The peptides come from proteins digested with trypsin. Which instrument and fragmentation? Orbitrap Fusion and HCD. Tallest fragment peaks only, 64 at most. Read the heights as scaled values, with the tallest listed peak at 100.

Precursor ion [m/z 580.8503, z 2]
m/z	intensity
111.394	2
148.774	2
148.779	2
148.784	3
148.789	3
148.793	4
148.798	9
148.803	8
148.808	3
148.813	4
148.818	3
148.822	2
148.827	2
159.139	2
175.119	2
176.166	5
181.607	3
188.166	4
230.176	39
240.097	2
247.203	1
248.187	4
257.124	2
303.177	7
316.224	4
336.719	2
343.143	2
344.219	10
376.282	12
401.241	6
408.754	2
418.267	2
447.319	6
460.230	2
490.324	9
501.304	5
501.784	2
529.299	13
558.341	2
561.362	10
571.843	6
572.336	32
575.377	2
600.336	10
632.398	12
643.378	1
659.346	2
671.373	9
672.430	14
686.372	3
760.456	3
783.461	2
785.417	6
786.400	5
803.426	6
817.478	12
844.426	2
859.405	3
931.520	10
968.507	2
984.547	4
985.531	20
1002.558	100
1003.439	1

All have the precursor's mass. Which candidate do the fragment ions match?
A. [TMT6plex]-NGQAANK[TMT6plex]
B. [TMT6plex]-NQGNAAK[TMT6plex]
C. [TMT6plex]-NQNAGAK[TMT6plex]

Option A, [TMT6plex]-NGQAANK[TMT6plex]. How many b and y ions match? 12 for A, 7 for B and 6 for C.

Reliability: almost certain, 99%
Peak annotations: 376.28: y(1) | 490.32: y(2) | 561.36: y(3) | 632.40: y(4) | 760.46: y(5) | 817.48: y(6) | 344.22: b(1) | 401.24: b(2) | 529.30: b(3) | 600.34: b(4) | 671.37: b(5) | 785.42: b(6) | 316.22: a(1) | 501.30: a(3) | 643.38: a(5) | 571.84: p-H2O++ | 572.34: p-NH3++